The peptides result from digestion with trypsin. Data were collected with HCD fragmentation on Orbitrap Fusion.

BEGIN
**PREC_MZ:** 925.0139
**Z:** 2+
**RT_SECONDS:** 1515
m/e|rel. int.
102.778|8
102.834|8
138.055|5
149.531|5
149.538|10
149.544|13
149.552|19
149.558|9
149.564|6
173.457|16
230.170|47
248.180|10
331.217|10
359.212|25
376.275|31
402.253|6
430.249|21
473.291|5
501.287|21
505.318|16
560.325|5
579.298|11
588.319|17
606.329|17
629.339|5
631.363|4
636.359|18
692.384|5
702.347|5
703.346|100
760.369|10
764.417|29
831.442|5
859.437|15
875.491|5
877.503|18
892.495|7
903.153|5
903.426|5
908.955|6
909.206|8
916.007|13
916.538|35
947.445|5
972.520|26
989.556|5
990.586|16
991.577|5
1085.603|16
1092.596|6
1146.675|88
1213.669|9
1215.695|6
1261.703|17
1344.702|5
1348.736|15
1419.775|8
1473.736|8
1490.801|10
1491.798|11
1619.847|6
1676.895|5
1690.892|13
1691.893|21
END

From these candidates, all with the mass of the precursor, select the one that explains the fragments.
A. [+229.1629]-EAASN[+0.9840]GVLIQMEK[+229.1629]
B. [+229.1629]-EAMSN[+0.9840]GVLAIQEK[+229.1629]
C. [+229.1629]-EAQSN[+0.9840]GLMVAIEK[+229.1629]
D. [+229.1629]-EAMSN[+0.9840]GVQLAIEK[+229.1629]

Choose A, [+229.1629]-EAASN[+0.9840]GVLIQMEK[+229.1629]. Count of matched b and y ions: 23 for A, 8 for B, 9 for C and 8 for D.

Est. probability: 0.99
Fragment matches:
376.28 y1
505.32 y2
636.36 y3
764.42 y4
877.50 y5
990.59 y6
1146.68 y8
1261.70 y9
1348.74 y10
1419.78 y11
1490.80 y12
359.21 b1
430.25 b2
501.29 b3
588.32 b4
703.35 b5
760.37 b6
859.44 b7
972.52 b8
1085.60 b9
1213.67 b10
1344.70 b11
1473.74 b12
331.22 a1
402.25 a2
473.29 a3
560.33 a4
831.44 a7
916.01 parent-H2O^2
230.17 intact tag
1491.80 y12 13C